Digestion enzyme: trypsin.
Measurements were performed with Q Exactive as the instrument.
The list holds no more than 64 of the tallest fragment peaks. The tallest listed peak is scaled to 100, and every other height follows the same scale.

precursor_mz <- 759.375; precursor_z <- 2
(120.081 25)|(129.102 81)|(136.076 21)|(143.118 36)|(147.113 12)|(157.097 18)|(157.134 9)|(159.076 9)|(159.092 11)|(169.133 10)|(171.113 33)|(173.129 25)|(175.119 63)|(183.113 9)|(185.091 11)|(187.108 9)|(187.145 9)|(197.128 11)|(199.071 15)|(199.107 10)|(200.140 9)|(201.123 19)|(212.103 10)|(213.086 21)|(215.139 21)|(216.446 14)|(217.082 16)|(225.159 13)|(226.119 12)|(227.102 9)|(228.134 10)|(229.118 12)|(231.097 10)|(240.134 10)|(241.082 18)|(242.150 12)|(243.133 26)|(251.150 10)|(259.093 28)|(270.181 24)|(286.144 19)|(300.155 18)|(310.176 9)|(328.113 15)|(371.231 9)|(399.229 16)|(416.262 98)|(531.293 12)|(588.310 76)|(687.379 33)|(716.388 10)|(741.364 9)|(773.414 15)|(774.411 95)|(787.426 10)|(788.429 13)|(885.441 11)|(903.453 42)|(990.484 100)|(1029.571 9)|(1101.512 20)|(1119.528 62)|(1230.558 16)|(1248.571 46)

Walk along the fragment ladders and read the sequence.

The precursor is at m/z 759.375, its charge is 2+, and its neutral mass is 1516.735 Da.

The y ladder begins at 19.018 (water plus a proton) and is read from the C-terminus:
y1 175.119: +156.101 = R
y3 416.262: +241.143 = a gap that may be L/I + Q (this step gives no order)
y4 531.293: +115.031 = D
y5 588.310: +57.017 = G
y6 687.379: +99.069 = V
y7 774.411: +87.032 = S
y8 903.453: +129.042 = E
y9 990.484: +87.031 = S
y10 1119.528: +129.044 = E
y11 1248.571: +129.043 = E
From: last y ion; to: whole peptide (MH+); difference: 269.17 = a gap that may be L/I + R (this step gives no order)

b series | from N-terminus | start H+ (1.007):
b(n) 157.097: +156.090 = a gap that may be R, or G + V (this step gives no order)
b(n) 270.181: +113.084 = L/I

Combined: [gap 156.090]LEESESVGD[gap 241.143]R. These steps give only the mass of each gap. L is written for L/I.

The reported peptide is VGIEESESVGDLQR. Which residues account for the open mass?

156.090: VG, 156.090 by calculation
241.143: LQ, 241.143 by calculation
The whole peptide comes to 1516.737 Da, against 1516.735 measured.

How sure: 0.99
Peaks accounted for:
- 129.102: a2+
- 143.118: int(GI-CO)
- 157.097: b2+
- 171.113: int(GI)
- 175.119: y1+
- 187.108: int(SV)
- 199.071: int(ES-H2O)
- 201.123: int(DL-CO)
- 215.139: int(IE-CO)
- 217.082: int(ES)
- 229.118: int(DL)
- 231.097: int(EE-CO)
- 241.082: int(EE-H2O)
- 242.150: int(LQ)
- 243.133: int(IE)
- 259.093: int(EE)
- 270.181: b3+
- 300.155: int(GIE)
- 416.262: y3+
- 531.293: y4+
- 588.310: y5+
- 687.379: y6+
- 774.411: y7+
- 885.441: y8-H2O+
- 903.453: y8+
- 990.484: y9+
- 1101.512: y10-H2O+
- 1119.528: y10+
- 1230.558: y11-H2O+
- 1248.571: y11+